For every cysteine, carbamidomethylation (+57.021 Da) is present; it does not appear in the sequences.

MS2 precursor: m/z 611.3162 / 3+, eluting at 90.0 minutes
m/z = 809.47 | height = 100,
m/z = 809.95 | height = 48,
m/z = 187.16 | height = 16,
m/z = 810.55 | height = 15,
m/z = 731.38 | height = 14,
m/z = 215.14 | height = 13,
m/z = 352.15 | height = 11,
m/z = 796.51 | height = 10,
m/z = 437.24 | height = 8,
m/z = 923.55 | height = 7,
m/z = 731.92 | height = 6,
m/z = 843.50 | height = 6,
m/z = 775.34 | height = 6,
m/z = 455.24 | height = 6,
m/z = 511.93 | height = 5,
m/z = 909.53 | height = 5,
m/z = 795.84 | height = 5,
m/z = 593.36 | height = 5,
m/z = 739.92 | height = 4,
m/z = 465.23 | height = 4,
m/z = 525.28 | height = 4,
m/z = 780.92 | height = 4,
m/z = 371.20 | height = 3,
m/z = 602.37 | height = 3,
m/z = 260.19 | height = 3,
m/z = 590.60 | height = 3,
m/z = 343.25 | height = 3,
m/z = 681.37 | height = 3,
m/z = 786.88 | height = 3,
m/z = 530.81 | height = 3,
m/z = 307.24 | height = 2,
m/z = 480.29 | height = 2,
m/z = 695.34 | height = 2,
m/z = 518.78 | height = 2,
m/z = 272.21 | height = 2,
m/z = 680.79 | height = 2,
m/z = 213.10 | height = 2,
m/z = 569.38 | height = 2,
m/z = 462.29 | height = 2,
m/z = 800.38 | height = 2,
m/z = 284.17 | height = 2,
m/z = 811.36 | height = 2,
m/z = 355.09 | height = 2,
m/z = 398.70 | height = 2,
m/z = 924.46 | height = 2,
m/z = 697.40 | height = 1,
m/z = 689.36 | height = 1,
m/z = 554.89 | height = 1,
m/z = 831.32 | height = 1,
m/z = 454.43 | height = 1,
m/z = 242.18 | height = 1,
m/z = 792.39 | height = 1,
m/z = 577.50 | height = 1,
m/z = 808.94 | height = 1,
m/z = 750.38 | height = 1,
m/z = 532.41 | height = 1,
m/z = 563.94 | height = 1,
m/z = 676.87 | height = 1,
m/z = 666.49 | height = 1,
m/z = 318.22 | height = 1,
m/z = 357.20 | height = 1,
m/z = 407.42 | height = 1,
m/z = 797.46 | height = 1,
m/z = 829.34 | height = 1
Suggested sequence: DLKPENVLVDNDGYLK, good or TIGVTYDVVDSIEGVHK, speculative
Different peptides fit this precursor.
Mods: none; Calculated mass: 1830.9363 Da; Error: -5.2 ppm; Explained intensity: 14%; Bonds covered: 5 of 15; Source protein: cGMP-dependent protein kinase (AB1Y20_008209, A0AB34IWD9); Protein positions: 598-613; Residues the ladder does not order: D1-V7, V9-D12, G13-Y14
Fragment assignments for the first candidate:
m/z = 809.47 | height = 100 | annotation = unassigned,
m/z = 809.95 | height = 48 | annotation = unassigned,
m/z = 187.16 | height = 16 | annotation = unassigned,
m/z = 810.55 | height = 15 | annotation = unassigned,
m/z = 731.38 | height = 14 | annotation = unassigned,
m/z = 215.14 | height = 13 | annotation = unassigned,
m/z = 352.15 | height = 11 | annotation = unassigned,
m/z = 796.51 | height = 10 | annotation = b_7,
m/z = 437.24 | height = 8 | annotation = b_4-NH3,
m/z = 923.55 | height = 7 | annotation = y_8,
m/z = 731.92 | height = 6 | annotation = unassigned,
m/z = 843.50 | height = 6 | annotation = b_15²⁺,
m/z = 775.34 | height = 6 | annotation = unassigned,
m/z = 455.24 | height = 6 | annotation = b_8²⁺,
m/z = 511.93 | height = 5 | annotation = unassigned,
m/z = 909.53 | height = 5 | annotation = b_8,
m/z = 795.84 | height = 5 | annotation = unassigned,
m/z = 593.36 | height = 5 | annotation = unassigned,
m/z = 739.92 | height = 4 | annotation = unassigned,
m/z = 465.23 | height = 4 | annotation = unassigned,
m/z = 525.28 | height = 4 | annotation = unassigned,
m/z = 780.92 | height = 4 | annotation = unassigned,
m/z = 371.20 | height = 3 | annotation = unassigned,
m/z = 602.37 | height = 3 | annotation = unassigned,
m/z = 260.19 | height = 3 | annotation = y_2,
m/z = 590.60 | height = 3 | annotation = unassigned,
m/z = 343.25 | height = 3 | annotation = unassigned,
m/z = 681.37 | height = 3 | annotation = unassigned,
m/z = 786.88 | height = 3 | annotation = b_14²⁺,
m/z = 530.81 | height = 3 | annotation = unassigned,
m/z = 307.24 | height = 2 | annotation = unassigned,
m/z = 480.29 | height = 2 | annotation = y_4,
m/z = 695.34 | height = 2 | annotation = unassigned,
m/z = 518.78 | height = 2 | annotation = y_9²⁺,
m/z = 272.21 | height = 2 | annotation = unassigned,
m/z = 680.79 | height = 2 | annotation = unassigned,
m/z = 213.10 | height = 2 | annotation = unassigned,
m/z = 569.38 | height = 2 | annotation = unassigned,
m/z = 462.29 | height = 2 | annotation = unassigned,
m/z = 800.38 | height = 2 | annotation = unassigned,
m/z = 284.17 | height = 2 | annotation = unassigned,
m/z = 811.36 | height = 2 | annotation = unassigned,
m/z = 355.09 | height = 2 | annotation = unassigned,
m/z = 398.70 | height = 2 | annotation = unassigned,
m/z = 924.46 | height = 2 | annotation = y_8 iso1,
m/z = 697.40 | height = 1 | annotation = unassigned,
m/z = 689.36 | height = 1 | annotation = unassigned,
m/z = 554.89 | height = 1 | annotation = unassigned,
m/z = 831.32 | height = 1 | annotation = unassigned,
m/z = 454.43 | height = 1 | annotation = unassigned,
m/z = 242.18 | height = 1 | annotation = unassigned,
m/z = 792.39 | height = 1 | annotation = unassigned,
m/z = 577.50 | height = 1 | annotation = unassigned,
m/z = 808.94 | height = 1 | annotation = unassigned,
m/z = 750.38 | height = 1 | annotation = unassigned,
m/z = 532.41 | height = 1 | annotation = unassigned,
m/z = 563.94 | height = 1 | annotation = unassigned,
m/z = 676.87 | height = 1 | annotation = unassigned,
m/z = 666.49 | height = 1 | annotation = unassigned,
m/z = 318.22 | height = 1 | annotation = unassigned,
m/z = 357.20 | height = 1 | annotation = unassigned,
m/z = 407.42 | height = 1 | annotation = unassigned,
m/z = 797.46 | height = 1 | annotation = b_7 iso1,
m/z = 829.34 | height = 1 | annotation = unassigned

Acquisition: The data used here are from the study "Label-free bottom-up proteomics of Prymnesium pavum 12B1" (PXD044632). Sample source (organism): Prymnesium parvum. Recorded for this sample: strain: 12B1; material: lyophilized cell pellet; extract: tryptic peptides (urea/SDS lysate). The protein sample was treated with trypsin for digestion. Spectra from Orbitrap Fusion, fragmentation method CID. Low-resolution MS/MS; allow 0.5 m/z on fragment masses.